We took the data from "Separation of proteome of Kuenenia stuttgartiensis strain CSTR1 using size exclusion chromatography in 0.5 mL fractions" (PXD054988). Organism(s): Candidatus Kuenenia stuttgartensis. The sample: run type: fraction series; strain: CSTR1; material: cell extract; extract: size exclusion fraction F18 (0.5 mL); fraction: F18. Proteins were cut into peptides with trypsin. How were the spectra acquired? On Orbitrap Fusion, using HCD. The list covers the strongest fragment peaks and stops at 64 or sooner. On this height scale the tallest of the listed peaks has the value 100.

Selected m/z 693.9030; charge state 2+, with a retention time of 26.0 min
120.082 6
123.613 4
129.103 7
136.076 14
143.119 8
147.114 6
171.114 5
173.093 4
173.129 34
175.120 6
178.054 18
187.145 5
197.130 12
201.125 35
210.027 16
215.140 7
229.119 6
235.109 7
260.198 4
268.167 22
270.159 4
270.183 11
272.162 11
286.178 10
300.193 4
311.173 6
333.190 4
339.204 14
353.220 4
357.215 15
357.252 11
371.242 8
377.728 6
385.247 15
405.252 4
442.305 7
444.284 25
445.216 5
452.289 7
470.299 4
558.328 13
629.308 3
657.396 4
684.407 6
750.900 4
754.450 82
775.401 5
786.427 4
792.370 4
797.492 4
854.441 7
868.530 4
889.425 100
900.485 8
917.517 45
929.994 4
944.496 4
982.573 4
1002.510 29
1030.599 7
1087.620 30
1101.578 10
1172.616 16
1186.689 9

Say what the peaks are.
{"147.114": "y1+", "260.198": "y2+", "444.284": "y4+", "558.328": "y5+", "657.396": "y6+", "754.450": "y7+", "377.728": "y7++", "917.517": "y8+", "1030.599": "y9+", "1087.620": "y10+", "1186.689": "y11+", "201.125": "b2+", "300.193": "b3+", "357.215": "b4+", "470.299": "b5+", "129.103": "y1-H2O+", "900.485": "y8-NH3+", "339.204": "b4-H2O+", "452.289": "b5-H2O+", "173.129": "a2+", "442.305": "a5+", "143.119": "internal GL-CO", "171.114": "internal GL", "197.130": "internal PV", "270.183": "internal IVG", "311.173": "internal PVN", "136.076": "imm Y"}

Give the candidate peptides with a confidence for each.
SIVGLYPVNPSIK
P(correct): 0.99
Apparently also in the isolation window: ITAVLPYYGYAR (2+, m/z 693.87): y1+ 175.120, b2+ 215.140, b3+ 286.178, b4+ 385.247, y5+ 629.308, y6+ 792.370, y7+ 889.425, y8+ 1002.510, y9+ 1101.578, y10+ 1172.616